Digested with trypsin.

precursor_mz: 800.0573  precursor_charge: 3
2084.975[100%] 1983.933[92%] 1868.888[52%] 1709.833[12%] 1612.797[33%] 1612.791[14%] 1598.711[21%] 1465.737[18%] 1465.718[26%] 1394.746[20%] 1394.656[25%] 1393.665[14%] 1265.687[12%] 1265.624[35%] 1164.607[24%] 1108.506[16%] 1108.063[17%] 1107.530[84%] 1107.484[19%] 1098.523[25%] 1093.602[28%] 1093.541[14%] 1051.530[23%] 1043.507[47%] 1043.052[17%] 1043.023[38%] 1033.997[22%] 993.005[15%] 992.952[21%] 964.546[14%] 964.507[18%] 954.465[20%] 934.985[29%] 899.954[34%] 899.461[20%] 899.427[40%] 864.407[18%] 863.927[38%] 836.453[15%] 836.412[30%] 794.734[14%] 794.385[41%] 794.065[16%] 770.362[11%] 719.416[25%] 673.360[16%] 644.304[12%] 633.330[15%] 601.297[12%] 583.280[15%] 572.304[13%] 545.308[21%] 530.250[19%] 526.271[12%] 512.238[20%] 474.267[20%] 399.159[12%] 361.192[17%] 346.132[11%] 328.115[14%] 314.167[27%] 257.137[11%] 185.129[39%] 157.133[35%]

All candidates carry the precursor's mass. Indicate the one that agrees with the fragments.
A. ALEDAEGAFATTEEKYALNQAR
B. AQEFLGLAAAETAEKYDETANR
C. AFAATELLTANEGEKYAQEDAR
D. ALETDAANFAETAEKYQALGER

Choose D, ALETDAANFAETAEKYQALGER.

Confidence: very high
Fragment annotation: a2 at 157.13 | b2 at 185.13 | b3 at 314.17 | y4 at 474.27 | b5-H2O at 512.24 | b5 at 530.25 | y5 at 545.31 | b6-H2O at 583.28 | y11 2+ at 633.33 | y6 at 673.36 | precursor-H2O 3+ at 794.07 | precursor-NH3 3+ at 794.39 | y7 at 836.41 | y15 2+ at 863.93 | y16 2+ at 899.43 | y8 at 964.51 | y19-H2O 2+ at 1034.00 | y20-H2O 2+ at 1098.52 | y20 2+ at 1107.53 | y10 at 1164.61 | y11 at 1265.62 | y13 at 1465.74 | y14 at 1612.80 | y15-NH3 at 1709.83 | y17 at 1868.89 | y18 at 1983.93 | y19 at 2084.98